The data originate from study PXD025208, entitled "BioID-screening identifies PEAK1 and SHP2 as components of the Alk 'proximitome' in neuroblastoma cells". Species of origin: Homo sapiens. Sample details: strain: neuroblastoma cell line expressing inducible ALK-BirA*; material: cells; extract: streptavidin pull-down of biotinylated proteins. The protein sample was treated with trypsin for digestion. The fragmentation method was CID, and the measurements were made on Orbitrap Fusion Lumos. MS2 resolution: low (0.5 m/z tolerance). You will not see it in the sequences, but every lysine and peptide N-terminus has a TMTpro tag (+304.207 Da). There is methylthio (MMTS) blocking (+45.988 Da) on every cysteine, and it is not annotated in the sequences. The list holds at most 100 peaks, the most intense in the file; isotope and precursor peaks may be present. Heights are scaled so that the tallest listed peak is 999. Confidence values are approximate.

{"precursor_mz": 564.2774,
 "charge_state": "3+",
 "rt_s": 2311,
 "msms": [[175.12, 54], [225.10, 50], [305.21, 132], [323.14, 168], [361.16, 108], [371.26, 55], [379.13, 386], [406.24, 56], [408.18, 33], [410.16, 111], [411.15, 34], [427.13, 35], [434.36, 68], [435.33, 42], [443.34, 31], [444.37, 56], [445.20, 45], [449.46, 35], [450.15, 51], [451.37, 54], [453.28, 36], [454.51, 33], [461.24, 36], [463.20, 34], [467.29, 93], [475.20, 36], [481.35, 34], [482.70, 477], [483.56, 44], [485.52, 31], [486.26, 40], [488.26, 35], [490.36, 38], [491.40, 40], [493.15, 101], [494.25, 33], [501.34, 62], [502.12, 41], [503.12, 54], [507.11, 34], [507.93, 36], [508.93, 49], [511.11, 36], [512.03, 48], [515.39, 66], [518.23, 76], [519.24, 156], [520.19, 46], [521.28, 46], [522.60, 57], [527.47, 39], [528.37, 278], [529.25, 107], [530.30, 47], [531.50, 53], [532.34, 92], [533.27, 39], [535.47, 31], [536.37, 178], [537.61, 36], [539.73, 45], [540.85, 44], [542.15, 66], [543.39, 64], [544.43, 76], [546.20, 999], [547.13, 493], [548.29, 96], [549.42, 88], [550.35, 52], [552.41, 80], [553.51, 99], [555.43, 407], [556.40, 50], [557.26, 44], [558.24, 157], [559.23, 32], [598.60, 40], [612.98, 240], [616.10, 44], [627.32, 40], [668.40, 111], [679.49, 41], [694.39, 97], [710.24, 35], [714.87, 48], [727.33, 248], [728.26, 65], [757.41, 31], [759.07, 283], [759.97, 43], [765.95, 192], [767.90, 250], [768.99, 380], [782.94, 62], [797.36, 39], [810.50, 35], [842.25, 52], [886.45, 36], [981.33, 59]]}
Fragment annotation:
175.12 → y1
467.29 → y3
727.33 → y5
842.25 → y6
461.24 → b1
361.16 → b3++
482.70 → b5++
612.98 → b7++
694.39 → b8++
759.07 → b9++
728.26 → y5 isotope
Proposed sequence: RPYQDMEYER, very strong, 99%
Precursor mass error: -0.1 ppm
Share of listed intensity explained: 18%
Cleavages seen: 7 of 9
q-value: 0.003
Organism: Homo sapiens
Precursor neutral mass: 1689.810 Da